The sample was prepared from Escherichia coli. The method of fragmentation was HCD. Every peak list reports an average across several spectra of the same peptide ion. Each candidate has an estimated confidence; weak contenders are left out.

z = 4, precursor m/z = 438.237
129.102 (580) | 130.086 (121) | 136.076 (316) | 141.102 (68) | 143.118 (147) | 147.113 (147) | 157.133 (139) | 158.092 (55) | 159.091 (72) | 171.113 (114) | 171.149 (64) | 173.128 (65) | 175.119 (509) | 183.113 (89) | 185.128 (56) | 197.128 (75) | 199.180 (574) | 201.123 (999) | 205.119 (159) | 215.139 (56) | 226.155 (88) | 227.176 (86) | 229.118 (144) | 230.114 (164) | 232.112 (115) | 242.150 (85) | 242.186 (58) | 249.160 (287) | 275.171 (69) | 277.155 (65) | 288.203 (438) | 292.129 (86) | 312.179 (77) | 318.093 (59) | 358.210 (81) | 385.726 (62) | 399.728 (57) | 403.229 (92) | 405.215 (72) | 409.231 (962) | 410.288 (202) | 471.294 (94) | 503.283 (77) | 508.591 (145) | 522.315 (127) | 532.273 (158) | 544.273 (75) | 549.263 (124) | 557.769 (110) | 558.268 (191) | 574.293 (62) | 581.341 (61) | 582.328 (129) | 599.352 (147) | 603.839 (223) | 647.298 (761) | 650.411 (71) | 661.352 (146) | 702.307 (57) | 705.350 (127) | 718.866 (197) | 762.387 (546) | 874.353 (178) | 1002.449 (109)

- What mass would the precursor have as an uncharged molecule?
  The calculation (m/z − 1.00728) × 4 returns 1748.919 Da.

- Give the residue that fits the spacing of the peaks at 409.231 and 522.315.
  The spacing comes out at 113.084. That corresponds to leucine or isoleucine (L/I), residue mass 113.084.

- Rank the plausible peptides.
  1. LISN[+0.9840]DLRDGDKLPHR (confidence 99%)

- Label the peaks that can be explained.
  y1 (175.119); y2 (312.179); y3 (409.231); y3²⁺ (205.119); y4 (522.315); y5 (650.411); y10²⁺ (603.839); y11²⁺ (661.352); y12²⁺ (718.866); y13²⁺ (762.387); y13³⁺ (508.591); b2 (227.176); y1-NH3 (158.092); a2 (199.180); SN[+0.9840]D internal (318.093)

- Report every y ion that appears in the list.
  y1, y2, y3, y4, y5, y10, y11, y12 and y13.